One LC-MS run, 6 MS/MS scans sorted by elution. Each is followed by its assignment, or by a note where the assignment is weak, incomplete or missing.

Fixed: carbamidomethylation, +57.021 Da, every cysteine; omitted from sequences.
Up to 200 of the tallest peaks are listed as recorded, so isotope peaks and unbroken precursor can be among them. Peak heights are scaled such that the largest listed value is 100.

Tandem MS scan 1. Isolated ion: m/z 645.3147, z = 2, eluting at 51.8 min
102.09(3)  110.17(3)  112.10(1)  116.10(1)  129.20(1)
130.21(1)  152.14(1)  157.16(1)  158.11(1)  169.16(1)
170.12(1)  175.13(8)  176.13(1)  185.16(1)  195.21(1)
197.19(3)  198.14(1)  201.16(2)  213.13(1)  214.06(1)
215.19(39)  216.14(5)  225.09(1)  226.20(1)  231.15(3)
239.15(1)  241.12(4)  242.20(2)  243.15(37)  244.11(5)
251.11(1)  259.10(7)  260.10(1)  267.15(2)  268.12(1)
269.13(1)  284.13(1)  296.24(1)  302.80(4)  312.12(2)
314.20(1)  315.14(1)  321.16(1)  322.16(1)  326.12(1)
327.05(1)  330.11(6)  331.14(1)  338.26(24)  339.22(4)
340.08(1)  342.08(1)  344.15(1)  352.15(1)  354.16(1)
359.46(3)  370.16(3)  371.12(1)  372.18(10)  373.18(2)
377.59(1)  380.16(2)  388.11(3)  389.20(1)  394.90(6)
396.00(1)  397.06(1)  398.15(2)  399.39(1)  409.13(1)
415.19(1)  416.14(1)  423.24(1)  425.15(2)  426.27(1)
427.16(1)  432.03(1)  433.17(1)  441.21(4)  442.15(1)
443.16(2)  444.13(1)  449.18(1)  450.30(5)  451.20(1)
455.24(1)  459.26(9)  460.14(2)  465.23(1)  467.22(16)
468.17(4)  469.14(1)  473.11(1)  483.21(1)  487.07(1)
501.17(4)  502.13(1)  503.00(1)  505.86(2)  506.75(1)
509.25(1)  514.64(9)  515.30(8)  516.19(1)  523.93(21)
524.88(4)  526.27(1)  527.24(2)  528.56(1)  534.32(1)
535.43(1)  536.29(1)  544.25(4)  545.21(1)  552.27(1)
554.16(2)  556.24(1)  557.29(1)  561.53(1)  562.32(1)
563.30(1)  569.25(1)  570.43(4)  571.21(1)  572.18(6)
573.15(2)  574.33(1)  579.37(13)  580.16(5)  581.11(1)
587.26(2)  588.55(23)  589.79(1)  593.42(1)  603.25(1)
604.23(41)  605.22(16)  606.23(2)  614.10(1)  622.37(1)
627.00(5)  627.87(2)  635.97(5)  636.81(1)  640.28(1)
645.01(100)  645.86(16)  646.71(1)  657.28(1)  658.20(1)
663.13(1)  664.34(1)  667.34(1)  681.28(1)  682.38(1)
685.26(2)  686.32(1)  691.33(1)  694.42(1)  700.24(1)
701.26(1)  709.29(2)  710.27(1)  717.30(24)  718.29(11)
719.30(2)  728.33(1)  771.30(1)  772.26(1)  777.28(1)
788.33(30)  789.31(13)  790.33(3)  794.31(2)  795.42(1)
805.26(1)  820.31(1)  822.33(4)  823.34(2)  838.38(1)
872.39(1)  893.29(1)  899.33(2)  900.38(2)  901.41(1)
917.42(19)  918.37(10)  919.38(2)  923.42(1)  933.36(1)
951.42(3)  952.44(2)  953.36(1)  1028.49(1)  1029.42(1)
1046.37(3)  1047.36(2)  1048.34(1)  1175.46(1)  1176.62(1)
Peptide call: LEEEALHEYR at M+1
Confidence: 99%
Runners-up: n/a
Fragment matches:
m/z 604.23: y4
m/z 215.19: a2
m/z 243.15: b2
m/z 788.33: y6
m/z 717.30: y5
m/z 338.26: y2
m/z 588.55: y9^2
m/z 523.93: y8^2
m/z 917.42: y7
m/z 467.22: y3
m/z 605.22: y4 iso1
m/z 789.31: y6 iso1
m/z 718.29: y5 iso1
m/z 918.37: y7 iso1
m/z 372.18: b3
m/z 459.26: y7^2
m/z 175.13: y1
m/z 394.90: y6^2
m/z 572.18: b5
m/z 635.97: precursor-H2O^2
m/z 822.33: b7
m/z 544.25: a5
m/z 468.17: y3 iso1
m/z 501.17: b4
m/z 951.42: b8
m/z 110.17: imm(H)
m/z 373.18: b3 iso1
m/z 587.26: y4-NH3
m/z 573.15: b5 iso1
m/z 823.34: b7 iso1
m/z 900.38: y7-NH3
m/z 952.44: b8 iso1
m/z 685.26: b6
m/z 554.16: b5-H2O
m/z 502.13: b4 iso1
m/z 354.16: b3-H2O
m/z 483.21: b4-H2O
m/z 449.18: y3-H2O
m/z 1175.46: y9
m/z 158.11: y1-NH3
m/z 344.15: a3
m/z 686.32: b6 iso1
m/z 1176.62: y9 iso1
m/z 901.41: y7-NH3 iso1

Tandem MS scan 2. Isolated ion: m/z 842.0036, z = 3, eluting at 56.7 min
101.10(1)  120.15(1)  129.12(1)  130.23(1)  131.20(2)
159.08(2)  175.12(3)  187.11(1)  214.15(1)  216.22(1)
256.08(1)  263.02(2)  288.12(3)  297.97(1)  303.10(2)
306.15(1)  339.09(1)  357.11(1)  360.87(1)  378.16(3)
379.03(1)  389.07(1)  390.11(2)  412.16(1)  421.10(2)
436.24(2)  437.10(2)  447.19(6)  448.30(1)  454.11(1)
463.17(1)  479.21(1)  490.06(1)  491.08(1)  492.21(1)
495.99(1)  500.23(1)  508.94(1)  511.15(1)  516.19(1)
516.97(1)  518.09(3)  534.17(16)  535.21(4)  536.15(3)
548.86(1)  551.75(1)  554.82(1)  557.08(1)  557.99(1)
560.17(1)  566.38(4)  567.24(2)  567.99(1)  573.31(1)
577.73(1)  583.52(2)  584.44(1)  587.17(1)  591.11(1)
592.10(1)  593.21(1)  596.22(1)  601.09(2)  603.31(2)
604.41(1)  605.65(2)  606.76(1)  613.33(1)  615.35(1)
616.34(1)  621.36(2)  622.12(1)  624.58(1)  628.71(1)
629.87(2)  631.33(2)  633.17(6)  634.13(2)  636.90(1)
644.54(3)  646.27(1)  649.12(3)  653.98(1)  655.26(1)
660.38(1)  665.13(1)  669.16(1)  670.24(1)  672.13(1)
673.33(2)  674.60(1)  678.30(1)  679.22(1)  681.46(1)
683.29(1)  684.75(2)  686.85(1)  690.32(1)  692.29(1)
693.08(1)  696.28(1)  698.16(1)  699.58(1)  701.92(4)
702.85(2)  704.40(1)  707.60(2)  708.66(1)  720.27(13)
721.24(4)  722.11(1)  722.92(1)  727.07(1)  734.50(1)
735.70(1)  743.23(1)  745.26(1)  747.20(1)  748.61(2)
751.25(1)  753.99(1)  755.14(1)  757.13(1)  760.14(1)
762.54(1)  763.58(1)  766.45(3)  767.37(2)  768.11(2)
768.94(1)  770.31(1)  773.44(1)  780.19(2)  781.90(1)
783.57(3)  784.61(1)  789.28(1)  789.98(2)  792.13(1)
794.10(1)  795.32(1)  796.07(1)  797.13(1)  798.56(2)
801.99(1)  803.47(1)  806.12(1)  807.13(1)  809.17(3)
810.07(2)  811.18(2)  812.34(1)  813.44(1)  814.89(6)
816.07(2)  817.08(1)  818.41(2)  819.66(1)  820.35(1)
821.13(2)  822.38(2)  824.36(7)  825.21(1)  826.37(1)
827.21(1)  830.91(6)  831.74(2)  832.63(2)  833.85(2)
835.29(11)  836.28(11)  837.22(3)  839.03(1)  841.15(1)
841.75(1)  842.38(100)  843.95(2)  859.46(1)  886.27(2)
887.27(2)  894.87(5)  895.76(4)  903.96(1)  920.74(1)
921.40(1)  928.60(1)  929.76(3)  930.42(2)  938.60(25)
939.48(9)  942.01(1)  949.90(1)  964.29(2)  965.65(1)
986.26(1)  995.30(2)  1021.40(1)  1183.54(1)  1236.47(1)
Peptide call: no confident match

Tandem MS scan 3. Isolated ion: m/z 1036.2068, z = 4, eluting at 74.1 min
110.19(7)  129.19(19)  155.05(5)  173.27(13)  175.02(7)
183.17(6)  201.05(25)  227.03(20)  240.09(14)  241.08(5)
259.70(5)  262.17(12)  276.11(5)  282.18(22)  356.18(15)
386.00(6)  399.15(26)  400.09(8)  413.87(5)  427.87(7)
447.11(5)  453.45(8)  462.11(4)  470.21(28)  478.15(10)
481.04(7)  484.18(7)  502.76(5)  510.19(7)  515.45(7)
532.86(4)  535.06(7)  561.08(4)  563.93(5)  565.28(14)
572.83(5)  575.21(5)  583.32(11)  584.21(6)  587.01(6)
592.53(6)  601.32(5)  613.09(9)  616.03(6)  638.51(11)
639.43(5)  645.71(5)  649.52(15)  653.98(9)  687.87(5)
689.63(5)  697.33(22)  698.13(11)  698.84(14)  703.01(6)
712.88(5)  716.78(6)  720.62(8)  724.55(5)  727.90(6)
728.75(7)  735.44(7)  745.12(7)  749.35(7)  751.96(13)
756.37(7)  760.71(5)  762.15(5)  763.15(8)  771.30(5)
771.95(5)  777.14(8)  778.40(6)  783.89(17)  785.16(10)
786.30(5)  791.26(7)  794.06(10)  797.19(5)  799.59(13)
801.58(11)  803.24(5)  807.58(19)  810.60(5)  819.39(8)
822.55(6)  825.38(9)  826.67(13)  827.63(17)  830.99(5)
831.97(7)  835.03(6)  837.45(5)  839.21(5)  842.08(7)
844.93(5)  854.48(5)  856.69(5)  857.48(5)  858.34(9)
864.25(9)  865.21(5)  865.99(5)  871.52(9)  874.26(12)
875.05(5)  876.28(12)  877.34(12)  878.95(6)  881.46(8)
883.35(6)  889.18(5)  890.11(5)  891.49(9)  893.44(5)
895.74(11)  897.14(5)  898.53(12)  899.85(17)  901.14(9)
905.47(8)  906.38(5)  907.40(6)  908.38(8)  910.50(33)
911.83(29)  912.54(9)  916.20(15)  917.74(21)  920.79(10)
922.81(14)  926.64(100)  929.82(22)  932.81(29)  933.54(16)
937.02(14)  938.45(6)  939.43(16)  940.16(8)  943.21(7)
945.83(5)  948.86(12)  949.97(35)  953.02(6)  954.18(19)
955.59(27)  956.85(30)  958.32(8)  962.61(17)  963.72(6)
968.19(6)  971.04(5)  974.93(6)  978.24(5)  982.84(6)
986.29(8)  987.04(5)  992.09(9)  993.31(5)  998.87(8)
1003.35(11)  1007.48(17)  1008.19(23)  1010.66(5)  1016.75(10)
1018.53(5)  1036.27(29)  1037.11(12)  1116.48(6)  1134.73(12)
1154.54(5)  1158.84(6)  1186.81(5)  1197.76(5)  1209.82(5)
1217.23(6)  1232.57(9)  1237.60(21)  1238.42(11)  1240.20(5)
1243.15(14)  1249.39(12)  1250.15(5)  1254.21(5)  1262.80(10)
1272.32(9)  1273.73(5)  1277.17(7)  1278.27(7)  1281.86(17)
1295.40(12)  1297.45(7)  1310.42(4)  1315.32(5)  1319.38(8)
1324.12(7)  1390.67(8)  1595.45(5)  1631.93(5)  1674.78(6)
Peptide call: VTVS[Phospho]SDHEEVDNPEEKPEEEKEEVIDDQENLAHSR
Confidence: 40%
Runners-up: VTVSS[Phospho]DHEEVDNPEEKPEEEKEEVIDDQENLAHSR (confidence 40%)
Positional isomers that this scan does not fully resolve.
Fragment matches under the best match:
m/z 956.85: y16^2
m/z 470.21: y4
m/z 399.15: y3
m/z 201.05: b2
m/z 697.33: y6
m/z 282.18: b3-H2O
m/z 698.84: y12^2
m/z 565.28: y5-H2O
m/z 262.17: y2
m/z 874.26: b15^2
m/z 583.32: y5
m/z 1262.80: y21^2
m/z 825.38: b15-H3PO4^2
m/z 400.09: y3 iso1
m/z 175.02: y1

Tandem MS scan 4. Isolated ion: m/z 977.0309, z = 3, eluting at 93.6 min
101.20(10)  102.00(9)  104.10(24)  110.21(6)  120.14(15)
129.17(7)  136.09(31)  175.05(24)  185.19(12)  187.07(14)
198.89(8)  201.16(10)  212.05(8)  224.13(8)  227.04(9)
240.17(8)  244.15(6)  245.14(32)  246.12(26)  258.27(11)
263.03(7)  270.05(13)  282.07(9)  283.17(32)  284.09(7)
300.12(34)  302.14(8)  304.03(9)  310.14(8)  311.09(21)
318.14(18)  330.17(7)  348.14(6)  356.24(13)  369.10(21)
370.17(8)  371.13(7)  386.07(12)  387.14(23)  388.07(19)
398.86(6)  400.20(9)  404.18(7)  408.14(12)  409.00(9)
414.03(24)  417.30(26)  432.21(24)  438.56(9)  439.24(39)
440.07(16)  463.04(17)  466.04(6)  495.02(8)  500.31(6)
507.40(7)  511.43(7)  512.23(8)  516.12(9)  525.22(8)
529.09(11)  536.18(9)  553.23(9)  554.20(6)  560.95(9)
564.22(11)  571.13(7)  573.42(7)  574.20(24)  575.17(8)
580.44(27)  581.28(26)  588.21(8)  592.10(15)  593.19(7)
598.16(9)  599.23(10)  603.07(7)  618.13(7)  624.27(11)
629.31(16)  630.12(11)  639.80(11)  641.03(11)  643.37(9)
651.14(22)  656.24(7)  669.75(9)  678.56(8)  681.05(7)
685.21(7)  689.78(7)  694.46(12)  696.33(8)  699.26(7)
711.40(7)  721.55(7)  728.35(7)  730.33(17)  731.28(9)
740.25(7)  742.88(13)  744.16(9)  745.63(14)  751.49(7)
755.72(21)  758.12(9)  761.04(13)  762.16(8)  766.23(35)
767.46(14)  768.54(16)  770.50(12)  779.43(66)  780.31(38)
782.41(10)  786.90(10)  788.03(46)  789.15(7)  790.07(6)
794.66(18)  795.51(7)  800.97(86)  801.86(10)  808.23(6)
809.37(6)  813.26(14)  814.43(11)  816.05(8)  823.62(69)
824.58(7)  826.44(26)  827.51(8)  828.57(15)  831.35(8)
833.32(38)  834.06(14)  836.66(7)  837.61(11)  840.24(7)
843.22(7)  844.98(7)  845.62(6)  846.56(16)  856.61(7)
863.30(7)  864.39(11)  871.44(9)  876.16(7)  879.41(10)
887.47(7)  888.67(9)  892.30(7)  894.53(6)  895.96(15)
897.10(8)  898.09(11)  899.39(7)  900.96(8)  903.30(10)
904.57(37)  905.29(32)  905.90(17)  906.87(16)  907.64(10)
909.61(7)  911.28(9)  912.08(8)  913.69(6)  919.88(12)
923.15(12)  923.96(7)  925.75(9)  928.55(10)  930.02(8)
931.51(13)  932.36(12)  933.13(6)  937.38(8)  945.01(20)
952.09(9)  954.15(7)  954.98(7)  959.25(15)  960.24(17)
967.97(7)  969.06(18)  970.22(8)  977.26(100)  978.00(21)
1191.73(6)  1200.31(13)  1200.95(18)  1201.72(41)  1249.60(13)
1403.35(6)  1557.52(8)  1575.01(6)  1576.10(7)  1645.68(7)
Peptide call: unassigned

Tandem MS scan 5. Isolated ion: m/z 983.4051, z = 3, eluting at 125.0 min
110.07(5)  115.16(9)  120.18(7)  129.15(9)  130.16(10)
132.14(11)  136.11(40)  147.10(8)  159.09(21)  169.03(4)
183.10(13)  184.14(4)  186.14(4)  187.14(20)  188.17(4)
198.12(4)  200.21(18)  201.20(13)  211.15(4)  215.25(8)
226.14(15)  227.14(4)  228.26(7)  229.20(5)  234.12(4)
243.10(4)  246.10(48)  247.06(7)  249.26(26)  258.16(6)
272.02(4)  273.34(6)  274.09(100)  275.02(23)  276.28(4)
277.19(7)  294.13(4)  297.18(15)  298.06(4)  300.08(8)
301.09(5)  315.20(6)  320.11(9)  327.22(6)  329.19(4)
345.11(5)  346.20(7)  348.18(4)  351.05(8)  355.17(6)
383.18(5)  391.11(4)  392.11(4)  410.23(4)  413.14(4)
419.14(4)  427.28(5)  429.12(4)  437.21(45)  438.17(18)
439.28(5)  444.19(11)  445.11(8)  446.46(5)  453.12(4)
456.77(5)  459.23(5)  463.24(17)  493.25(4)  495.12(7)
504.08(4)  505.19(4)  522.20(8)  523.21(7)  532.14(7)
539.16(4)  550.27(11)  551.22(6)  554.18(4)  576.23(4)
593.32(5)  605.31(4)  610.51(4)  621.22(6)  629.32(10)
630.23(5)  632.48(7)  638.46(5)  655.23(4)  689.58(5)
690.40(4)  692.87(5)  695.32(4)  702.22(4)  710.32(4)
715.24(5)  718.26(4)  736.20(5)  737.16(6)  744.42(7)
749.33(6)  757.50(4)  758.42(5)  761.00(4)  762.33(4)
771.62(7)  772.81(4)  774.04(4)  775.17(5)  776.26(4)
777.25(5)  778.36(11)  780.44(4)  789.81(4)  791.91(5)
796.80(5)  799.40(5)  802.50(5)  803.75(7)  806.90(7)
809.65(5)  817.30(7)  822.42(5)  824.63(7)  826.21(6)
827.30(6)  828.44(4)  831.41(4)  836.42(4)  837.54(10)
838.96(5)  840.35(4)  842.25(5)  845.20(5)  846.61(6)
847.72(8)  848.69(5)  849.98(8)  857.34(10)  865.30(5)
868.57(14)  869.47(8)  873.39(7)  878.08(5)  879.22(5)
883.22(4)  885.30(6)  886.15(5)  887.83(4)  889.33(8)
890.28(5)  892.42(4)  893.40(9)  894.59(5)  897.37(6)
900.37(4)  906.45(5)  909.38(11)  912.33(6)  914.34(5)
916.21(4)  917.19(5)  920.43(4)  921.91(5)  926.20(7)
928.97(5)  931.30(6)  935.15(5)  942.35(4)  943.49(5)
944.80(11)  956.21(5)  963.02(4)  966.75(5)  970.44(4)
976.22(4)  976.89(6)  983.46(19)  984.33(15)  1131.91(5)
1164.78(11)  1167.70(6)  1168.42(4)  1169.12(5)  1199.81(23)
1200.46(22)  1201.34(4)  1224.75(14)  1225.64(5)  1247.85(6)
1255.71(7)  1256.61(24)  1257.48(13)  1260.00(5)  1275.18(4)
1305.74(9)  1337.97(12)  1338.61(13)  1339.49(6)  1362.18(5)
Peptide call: SWYIADIFTDESEDDRDSCM[Oxidation]GSGFK at M+1
Confidence: 99%
Runners-up: n/a
Fragment matches:
m/z 274.09: b2
m/z 246.10: a2
m/z 437.21: b3
m/z 136.11: imm(Y)
m/z 1199.81: y21^2
m/z 159.09: imm(W)
m/z 868.57: y15^2
m/z 1337.97: y23^2
m/z 550.27: b4
m/z 130.16: y1-NH3
m/z 129.15: y1-H2O
m/z 351.05: y3
m/z 889.33: y8
m/z 147.10: y1
m/z 621.22: b5
m/z 890.28: y8 iso1
m/z 294.13: y2

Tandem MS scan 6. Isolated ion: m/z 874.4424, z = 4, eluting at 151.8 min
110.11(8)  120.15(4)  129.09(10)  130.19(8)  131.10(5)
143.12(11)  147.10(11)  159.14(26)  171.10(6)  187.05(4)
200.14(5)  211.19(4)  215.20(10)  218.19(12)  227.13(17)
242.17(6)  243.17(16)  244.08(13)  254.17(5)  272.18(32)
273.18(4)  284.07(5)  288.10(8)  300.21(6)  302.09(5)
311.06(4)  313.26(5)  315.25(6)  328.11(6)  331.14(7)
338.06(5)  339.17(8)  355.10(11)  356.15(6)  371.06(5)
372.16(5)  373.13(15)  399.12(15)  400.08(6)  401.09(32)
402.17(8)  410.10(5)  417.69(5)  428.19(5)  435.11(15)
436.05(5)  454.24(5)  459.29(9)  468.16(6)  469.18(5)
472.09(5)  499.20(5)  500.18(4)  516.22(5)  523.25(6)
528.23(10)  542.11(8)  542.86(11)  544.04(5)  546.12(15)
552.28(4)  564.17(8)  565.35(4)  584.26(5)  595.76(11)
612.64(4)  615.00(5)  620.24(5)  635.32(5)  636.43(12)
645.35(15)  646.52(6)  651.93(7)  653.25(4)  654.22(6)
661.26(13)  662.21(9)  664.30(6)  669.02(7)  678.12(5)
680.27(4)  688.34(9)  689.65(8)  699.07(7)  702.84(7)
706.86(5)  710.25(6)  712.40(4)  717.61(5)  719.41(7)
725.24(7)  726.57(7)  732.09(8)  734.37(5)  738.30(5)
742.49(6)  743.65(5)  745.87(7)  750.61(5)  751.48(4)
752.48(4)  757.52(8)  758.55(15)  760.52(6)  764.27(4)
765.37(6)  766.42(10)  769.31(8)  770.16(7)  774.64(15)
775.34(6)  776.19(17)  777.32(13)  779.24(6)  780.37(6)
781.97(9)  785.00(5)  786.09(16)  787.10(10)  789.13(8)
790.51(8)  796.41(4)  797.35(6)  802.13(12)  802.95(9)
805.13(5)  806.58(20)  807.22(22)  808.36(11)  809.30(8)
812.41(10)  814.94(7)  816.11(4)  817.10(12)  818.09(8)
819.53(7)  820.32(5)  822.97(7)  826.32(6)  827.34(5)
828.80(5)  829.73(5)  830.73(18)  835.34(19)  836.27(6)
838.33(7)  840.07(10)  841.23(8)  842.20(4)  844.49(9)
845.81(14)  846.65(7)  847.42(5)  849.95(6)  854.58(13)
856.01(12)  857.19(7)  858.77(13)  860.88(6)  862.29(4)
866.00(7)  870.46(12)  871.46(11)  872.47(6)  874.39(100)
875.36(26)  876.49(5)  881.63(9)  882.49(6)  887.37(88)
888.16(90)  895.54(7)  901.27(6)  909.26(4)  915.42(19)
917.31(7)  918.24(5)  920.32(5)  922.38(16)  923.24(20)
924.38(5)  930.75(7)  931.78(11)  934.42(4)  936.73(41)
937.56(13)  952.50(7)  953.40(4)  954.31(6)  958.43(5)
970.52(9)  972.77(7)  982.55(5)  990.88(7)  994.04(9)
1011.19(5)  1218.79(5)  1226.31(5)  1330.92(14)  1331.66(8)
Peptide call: TGIEN[Deamidated]GDM[Oxidation]PEQIVIHALQCTHYVILWQLAK
Confidence: 90%
Runners-up: n/a
Fragment matches:
m/z 887.37: y14^2 or y22^3
m/z 936.73: y23^3
m/z 401.09: b4
m/z 272.18: b3
m/z 835.34: b8
m/z 645.35: y5
m/z 758.55: y6
m/z 1330.92: y22^2
m/z 218.19: y2
m/z 147.10: y1
m/z 766.42: y12^2
m/z 129.09: y1-H2O
m/z 970.52: y8
m/z 688.34: b7
m/z 459.29: y4
m/z 402.17: b4 iso1
m/z 110.11: imm(H)
m/z 646.52: y5 iso1
m/z 836.27: b8 iso1
m/z 254.17: b3-H2O
m/z 516.22: b5

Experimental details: The digesting enzyme was trypsin. Precursor fragmentation: HCD. The fragment scans are low resolution (about ±0.5 m/z).